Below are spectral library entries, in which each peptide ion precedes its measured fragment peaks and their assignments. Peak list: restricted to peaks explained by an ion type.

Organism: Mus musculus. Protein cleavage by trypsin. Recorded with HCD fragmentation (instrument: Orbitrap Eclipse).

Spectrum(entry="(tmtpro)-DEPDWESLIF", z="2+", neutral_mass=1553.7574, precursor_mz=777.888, peaks={
    159.092: (396, "imm(W)"),
    213.087: (16, "internal-PD"),
    279.171: (30, "y2"),
    305.214: (17, "cleaved tag"),
    316.129: (22, "internal-WE"),
    399.167: (24, "internal-PDW"),
    420.242: (130, "b1"),
    521.289: (61, "a2"),
    531.274: (17, "b2-H2O"),
    549.284: (370, "b2"),
    646.337: (21, "b3"),
    743.355: (20, "b4-H2O"),
    761.364: (999, "b4"),
    919.445: (47, "a5"),
    947.438: (193, "b5"),
    1076.487: (89, "b6"),
    1145.507: (262, "b7-H2O"),
    1163.517: (68, "b7"),
    1258.591: (20, "b8-H2O")
})
Posterior probability: 99%

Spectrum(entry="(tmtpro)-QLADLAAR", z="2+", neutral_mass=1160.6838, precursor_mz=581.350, peaks={
    158.092: (70, "y1-NH3"),
    175.119: (308, "y1"),
    229.130: (91, "y2-NH3"),
    300.155: (62, "internal-LAD"),
    305.214: (105, "cleaved tag"),
    317.193: (55, "y3"),
    430.277: (999, "y4"),
    433.273: (229, "b1"),
    545.304: (53, "y5"),
    546.357: (107, "b2"),
    616.340: (54, "y6"),
    617.393: (74, "b3"),
    729.426: (145, "y7"),
    732.420: (720, "b4"),
    845.504: (160, "b5"),
    916.541: (156, "b6")
})
Posterior probability: 99%

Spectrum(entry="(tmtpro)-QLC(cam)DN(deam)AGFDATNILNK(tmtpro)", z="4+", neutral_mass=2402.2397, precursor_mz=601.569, peaks={
    120.081: (181, "imm(F)"),
    216.098: (63, "internal-TN"),
    263.103: (53, "internal-FD"),
    276.065: (72, "internal-C(cam)D"),
    305.215: (163, "cleaved tag"),
    320.124: (105, "internal-GFD"),
    391.092: (71, "internal-C(cam)DN(deam)"),
    391.162: (50, "internal-N(deam)AGF"),
    405.278: (87, "a1"),
    433.273: (999, "b1"),
    451.320: (362, "y1"),
    518.362: (88, "a2"),
    546.357: (766, "b2"),
    548.337: (89, "y2-NH3"),
    565.363: (888, "y2"),
    661.421: (52, "y3-NH3"),
    678.395: (44, "a3"),
    678.447: (504, "y3"),
    706.388: (216, "b3"),
    791.532: (67, "y4"),
    821.415: (282, "b4"),
    905.575: (50, "y5"),
    936.443: (153, "b5"),
    1007.479: (185, "b6"),
    1046.490: (56, "b7-H2O"),
    1064.501: (153, "b7")
})
Posterior probability: 99%